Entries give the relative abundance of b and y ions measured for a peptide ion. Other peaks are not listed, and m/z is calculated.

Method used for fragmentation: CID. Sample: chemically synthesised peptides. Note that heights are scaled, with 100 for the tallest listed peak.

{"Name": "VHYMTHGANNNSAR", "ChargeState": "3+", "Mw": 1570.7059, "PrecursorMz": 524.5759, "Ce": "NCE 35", "peakList": [[237.13,13,"b2"],[385.18,3,"b6^2"],[400.20,4,"b3"],[413.69,3,"b7^2"],[447.23,1,"y4"],[449.21,3,"b8^2"],[470.72,4,"y9^2"],[506.23,2,"b9^2"],[561.27,2,"y5"],[586.76,8,"y11^2"],[668.30,100,"y12^2"],[675.32,5,"y6"],[736.83,3,"y13^2"],[746.35,2,"y7"],[803.38,8,"y8"]]}

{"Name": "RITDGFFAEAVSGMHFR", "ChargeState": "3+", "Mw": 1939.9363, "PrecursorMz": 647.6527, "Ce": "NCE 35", "peakList": [[230.13,4,"y3^2"],[243.64,5,"b4^2"],[270.19,2,"b2"],[272.15,7,"b5^2"],[322.19,18,"y2"],[324.16,7,"y5^2"],[367.67,20,"y6^2"],[371.24,2,"b3"],[417.21,16,"y7^2"],[419.22,13,"b7^2"],[452.73,22,"y8^2"],[454.73,18,"b8^2"],[459.25,22,"y3"],[486.27,20,"b4"],[517.25,18,"y9^2"],[519.26,67,"b9^2"],[543.29,7,"b5"],[552.77,29,"y10^2"],[554.77,40,"b10^2"],[590.29,25,"y4"],[604.31,25,"b11^2"],[626.30,33,"y11^2"],[676.34,15,"b13^2"],[690.36,25,"b6"],[699.83,15,"y12^2"],[728.35,20,"y13^2"],[734.34,100,"y6"],[741.86,9,"b14^2"],[785.86,13,"y14^2"],[810.39,20,"b15^2"],[833.41,45,"y7"],[836.38,5,"y15^2"],[837.43,49,"b7"],[883.92,16,"b16^2"],[892.92,4,"y16^2"],[904.45,42,"y8"],[908.46,20,"b8"],[1033.49,15,"y9"],[1037.51,18,"b9"],[1108.54,31,"b10"],[1207.61,5,"b11"],[1351.66,2,"b13"],[1482.70,4,"b14"]]}

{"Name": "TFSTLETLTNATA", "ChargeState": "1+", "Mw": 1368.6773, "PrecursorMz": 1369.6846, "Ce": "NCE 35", "peakList": [[679.33,1,"b6"],[691.36,2,"y7"],[780.38,2,"b7"],[820.40,4,"y8"],[893.46,11,"b8"],[994.51,6,"b9"],[1034.54,2,"y10"],[1108.55,12,"b10"],[1121.57,4,"y11"],[1179.59,100,"b11"],[1280.64,41,"b12"]]}

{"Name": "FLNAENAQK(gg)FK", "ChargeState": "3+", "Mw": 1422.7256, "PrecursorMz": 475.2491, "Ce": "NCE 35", "peakList": [[147.11,2,"y1"],[261.16,15,"b2"],[294.18,13,"y2"],[332.69,4,"y4^2"],[368.21,7,"y5^2"],[375.20,3,"b3"],[425.23,6,"y6^2"],[446.24,7,"b4"],[489.75,5,"y7^2"],[525.27,6,"y8^2"],[536.32,25,"y3"],[565.78,6,"b9^2"],[575.28,7,"b5"],[582.29,100,"y9^2"],[638.84,11,"y10^2"],[664.38,16,"y4"],[689.33,13,"b6"],[735.41,4,"y5"],[760.36,2,"b7"],[849.46,2,"y6"]]}

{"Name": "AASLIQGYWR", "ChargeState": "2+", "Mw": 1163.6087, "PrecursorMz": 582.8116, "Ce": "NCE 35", "peakList": [[175.12,4,"y1"],[230.11,5,"b3"],[343.20,17,"b4"],[361.20,31,"y2"],[411.72,5,"y6^2"],[456.28,46,"b5"],[468.26,4,"y7^2"],[511.77,46,"y8^2"],[524.26,13,"y3"],[547.29,4,"y9^2"],[641.36,8,"b7"],[709.34,100,"y5"],[804.43,21,"b8"],[822.43,49,"y6"],[935.51,8,"y7"],[990.50,10,"b9"],[1022.54,9,"y8"]]}